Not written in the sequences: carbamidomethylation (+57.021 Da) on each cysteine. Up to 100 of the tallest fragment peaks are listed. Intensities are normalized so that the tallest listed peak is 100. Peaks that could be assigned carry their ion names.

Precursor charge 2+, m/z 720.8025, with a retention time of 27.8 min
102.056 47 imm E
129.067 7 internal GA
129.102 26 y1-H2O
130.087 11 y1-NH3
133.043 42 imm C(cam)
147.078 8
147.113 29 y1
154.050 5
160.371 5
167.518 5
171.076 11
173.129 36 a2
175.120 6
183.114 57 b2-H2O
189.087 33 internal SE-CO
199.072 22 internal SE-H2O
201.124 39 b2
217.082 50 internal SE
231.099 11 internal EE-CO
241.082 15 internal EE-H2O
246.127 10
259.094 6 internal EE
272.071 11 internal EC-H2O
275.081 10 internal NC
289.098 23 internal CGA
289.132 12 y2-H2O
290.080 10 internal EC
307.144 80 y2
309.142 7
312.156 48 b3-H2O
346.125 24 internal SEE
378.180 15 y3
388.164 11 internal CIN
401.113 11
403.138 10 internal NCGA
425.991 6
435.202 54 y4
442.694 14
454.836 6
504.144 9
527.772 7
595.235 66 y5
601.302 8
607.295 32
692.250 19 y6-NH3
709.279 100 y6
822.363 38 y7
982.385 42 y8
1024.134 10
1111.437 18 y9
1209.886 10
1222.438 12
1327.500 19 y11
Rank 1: ISEECINCGACK
Confidence: secure
Mods: only the fixed ones; Chemical formula: C55H93N17O22S3; Calculated mass: 1439.5843 Da; Explained intensity: 85%; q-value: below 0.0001

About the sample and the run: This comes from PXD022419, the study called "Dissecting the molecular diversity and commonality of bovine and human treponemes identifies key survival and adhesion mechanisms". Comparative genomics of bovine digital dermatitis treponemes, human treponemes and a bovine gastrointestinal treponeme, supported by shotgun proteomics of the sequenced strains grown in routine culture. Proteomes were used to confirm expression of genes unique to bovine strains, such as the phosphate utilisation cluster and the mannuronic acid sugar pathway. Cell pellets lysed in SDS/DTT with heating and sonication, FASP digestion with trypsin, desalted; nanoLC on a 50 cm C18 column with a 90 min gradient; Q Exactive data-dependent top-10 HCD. Experimental condition: material: cell pellet. Protein digestion was performed with trypsin. The instrument used was Q Exactive.